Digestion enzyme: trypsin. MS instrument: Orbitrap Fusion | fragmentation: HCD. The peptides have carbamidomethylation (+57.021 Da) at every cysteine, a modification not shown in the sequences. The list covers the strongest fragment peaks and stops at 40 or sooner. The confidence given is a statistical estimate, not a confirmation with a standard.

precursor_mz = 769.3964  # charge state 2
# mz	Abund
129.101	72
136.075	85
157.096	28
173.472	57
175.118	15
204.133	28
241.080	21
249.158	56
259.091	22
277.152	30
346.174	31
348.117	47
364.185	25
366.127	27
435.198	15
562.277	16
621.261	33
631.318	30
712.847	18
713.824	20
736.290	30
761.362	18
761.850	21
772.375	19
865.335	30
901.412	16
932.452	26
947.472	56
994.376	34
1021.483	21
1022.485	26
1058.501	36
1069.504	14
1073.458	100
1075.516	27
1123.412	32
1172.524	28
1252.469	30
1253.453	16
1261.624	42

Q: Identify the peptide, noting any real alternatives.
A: LYSVQGNTLKDDGK, secure, 99%

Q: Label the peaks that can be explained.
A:
129.10,y1-H2O
136.08,imm(Y)
204.13,y2
249.16,a2
277.15,b2
346.17,b3-H2O
364.19,b3
562.28,y5
631.32,y12^2
712.85,y13^2
947.47,y9
1058.50,y10-NH3
1075.52,y10
1261.62,y12
Probable second peptide in the scan: GVEEEEEDGEMRE (2+, m/z 769.30): b2 157.10, y3 435.20, y5 621.26, y6 736.29, y7 865.34, y8 994.38, y9 1123.41